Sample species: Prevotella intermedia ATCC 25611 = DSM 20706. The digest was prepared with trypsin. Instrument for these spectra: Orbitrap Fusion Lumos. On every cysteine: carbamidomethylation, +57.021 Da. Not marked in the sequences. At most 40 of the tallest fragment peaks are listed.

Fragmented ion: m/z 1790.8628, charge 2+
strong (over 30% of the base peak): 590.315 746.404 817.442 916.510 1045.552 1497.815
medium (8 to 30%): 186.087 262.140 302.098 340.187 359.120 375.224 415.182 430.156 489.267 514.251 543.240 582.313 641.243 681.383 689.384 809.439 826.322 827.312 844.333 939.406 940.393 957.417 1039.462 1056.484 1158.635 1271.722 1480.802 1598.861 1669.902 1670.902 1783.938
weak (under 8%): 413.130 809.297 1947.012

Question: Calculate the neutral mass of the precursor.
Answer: 3579.711 Da, obtained as 2 × (m/z − 1.00728).

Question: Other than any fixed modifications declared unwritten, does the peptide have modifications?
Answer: Modified: yes (deamidation on N6).

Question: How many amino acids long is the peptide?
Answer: It contains 33 residues.

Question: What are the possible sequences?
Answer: ANEDLN(+0.98)GEIVGQYTEYNATPELIEVAGVTNLDK
Match probability: 0.98

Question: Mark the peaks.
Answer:
186.087: b2
262.140: y2
302.098: N(+0.98)GE internal
340.187: PEL internal
359.120: NED internal
375.224: y3
413.130: b4-NH3
415.182: LN(+0.98)GE internal
430.156: b4
489.267: y4
543.240: b5
582.313: PELIE internal
590.315: y5
641.243: b6-NH3
681.383: PELIEV internal
689.384: y6
746.404: y7
817.442: y8
826.322: b8-H2O
827.312: b8-NH3
844.333: b8
916.510: y9
939.406: b9-H2O
940.393: b9-NH3
957.417: b9
1039.462: b10-NH3
1045.552: y10
1056.484: b10
1158.635: y11
1271.722: y12
1480.802: y14-NH3
1497.815: y14
1598.861: y15
1669.902: y16
1670.902: y16 iso1
1783.938: y17
1947.012: y18

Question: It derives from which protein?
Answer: GH29D-like beta-sandwich domain-containing protein (PI172_1391, A0AAD1BIB6), residues 293 to 325; the same sequence is also encoded elsewhere (other genes: 9).

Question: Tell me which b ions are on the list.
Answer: b2, b4, b5, b8, b9 and b10.

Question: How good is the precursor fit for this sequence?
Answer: The computed m/z is 1790.8625; the error is therefore +0.2 ppm.